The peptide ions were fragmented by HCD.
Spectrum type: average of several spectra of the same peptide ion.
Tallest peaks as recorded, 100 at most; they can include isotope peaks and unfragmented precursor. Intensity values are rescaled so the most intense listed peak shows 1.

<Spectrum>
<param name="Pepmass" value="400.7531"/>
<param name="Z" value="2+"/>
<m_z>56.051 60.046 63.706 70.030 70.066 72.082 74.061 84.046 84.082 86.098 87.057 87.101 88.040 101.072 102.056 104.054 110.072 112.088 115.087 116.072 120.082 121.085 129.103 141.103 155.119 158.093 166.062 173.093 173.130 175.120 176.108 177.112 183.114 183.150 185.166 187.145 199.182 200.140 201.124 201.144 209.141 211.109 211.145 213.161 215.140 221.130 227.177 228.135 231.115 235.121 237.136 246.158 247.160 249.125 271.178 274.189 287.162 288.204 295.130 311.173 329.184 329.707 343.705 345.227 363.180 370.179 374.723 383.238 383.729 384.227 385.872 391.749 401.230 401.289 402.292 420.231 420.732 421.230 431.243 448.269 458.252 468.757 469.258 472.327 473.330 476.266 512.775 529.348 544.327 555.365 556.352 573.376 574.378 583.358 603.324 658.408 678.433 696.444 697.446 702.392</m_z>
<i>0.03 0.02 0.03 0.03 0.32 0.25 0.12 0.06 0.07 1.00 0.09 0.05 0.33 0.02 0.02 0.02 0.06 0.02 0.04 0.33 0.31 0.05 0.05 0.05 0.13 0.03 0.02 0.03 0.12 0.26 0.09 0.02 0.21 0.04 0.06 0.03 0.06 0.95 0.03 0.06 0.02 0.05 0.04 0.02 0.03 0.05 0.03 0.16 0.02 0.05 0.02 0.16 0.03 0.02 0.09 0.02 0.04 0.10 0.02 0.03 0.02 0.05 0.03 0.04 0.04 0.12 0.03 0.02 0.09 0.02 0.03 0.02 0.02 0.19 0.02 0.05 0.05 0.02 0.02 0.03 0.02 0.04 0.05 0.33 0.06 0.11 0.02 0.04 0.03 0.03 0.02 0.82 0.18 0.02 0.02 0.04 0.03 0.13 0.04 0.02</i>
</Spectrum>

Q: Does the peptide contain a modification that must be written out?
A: None.

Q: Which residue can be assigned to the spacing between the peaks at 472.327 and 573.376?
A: gap=101.049; residue=threonine (T); residue mass=101.048

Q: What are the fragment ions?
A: 74.061 [immonium T]; 86.098 [immonium L/I]; 87.057 [a1]; 87.101 [immonium L/I iso1]; 112.088 [immonium R-NH3]; 158.093 [y1-NH3]; 173.093 [internal TA]; 175.120 [y1]; 187.145 [internal LT-CO]; 199.182 [internal II-CO]; 200.140 [a2]; 201.144 [a2 iso1]; 211.109 [b2-NH3]; 215.140 [internal LT]; 227.177 [internal II]; 228.135 [b2]; 271.178 [y2-NH3]; 288.204 [y2]; 311.173 [b3-H2O]; 329.184 [b3]; 391.749 [parent-H2O++]; 472.327 [y4]; 473.330 [y4 iso1]; 555.365 [y5-H2O]; 556.352 [y5-NH3]; 573.376 [y5]; 574.378 [y5 iso1]

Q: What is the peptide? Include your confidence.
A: NLTAIIR
Probability: 0.95

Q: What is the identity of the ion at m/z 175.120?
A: That peak, m/z 175.120, is y1: the last residue (R), charge 1+.